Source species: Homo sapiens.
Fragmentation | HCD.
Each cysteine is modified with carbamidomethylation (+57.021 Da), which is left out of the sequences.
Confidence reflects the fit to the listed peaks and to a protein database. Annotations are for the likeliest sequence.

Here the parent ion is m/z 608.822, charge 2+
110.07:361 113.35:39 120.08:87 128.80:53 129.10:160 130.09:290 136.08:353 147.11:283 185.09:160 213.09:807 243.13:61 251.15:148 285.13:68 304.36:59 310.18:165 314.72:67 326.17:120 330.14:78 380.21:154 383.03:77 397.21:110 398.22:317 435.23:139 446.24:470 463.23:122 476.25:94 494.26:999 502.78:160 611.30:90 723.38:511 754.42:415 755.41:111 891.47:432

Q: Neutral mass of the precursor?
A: Subtract 1.00728 from the m/z and multiply the result by 2: 1215.629 Da.

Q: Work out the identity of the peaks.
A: y1+ at 147.11 | y2+ at 310.18 | y3+ at 397.21 | y4+ at 494.26 | y6+ at 754.42 | y7+ at 891.47 | y7++ at 446.24 | y8++ at 502.78 | b2+ at 213.09 | b3+ at 326.17 | b4+ at 463.23 | b6+ at 723.38 | y1-H2O+ at 129.10 | y1-NH3+ at 130.09 | y4-H2O+ at 476.25 | a2+ at 185.09 | a4+ at 435.23 | IH internal at 251.15 | HF internal at 285.13 | IHF internal at 398.22 | immonium H at 110.07 | immonium F at 120.08 | immonium Y at 136.08

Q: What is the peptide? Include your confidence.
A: PDIHFLPSYK
ID confidence: near certain, 99%

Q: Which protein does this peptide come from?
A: Phosphatidylinositol polyphosphate 5-phosphatase type IV (INPP5E, Q9NRR6), residues 526 to 535.

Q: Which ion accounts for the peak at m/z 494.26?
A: The signal at m/z 494.26 is annotated y4+: the last 4 residues (PSYK), charge 1+.

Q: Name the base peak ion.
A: The peak at m/z 494.26 is the ion y4+, which here means the last 4 residues (PSYK), charge 1+.

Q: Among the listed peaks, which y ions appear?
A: y1, y2, y3, y4, y6, y7 and y8.